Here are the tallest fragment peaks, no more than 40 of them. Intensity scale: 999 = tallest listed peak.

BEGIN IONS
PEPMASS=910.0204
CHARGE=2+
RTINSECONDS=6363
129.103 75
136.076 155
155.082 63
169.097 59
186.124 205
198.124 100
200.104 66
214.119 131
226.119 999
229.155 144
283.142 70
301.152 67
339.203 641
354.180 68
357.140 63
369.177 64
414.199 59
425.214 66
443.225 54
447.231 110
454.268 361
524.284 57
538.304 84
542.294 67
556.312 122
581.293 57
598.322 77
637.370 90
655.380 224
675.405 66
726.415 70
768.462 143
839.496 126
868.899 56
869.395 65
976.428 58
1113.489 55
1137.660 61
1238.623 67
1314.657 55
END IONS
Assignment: GAAITAAVIALNADIPQLP
Chance of being right: 90%
Close rivals: n/a
Modified residues: none
Chemical formula: C82H139N21O25
Monoisotopic mass: 1818.0251 Da
Mass error: +0.6 ppm
Observed mass: 1818.026 Da
Residues whose order the peaks leave open: G1-A3, I4-A7, L11-A13, D14-I15, P16-Q17, L18-P19
Assigned peaks: {"y2+": 229.155, "y4+": 454.268, "b3+": 200.104, "b7+": 556.312, "b8+": 655.380, "b9+": 768.462, "b10+": 839.496, "b13+": 1137.660, "y3-H2O+": 339.203, "b7-H2O+": 538.304, "b8-H2O+": 637.370, "int. LNAD": 414.199}

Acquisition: This sample is of Plasmodium falciparum 3D7 origin. The sample was digested using trypsin. Mass spectrometer: Q Exactive HF-X. Fragmentation method: HCD.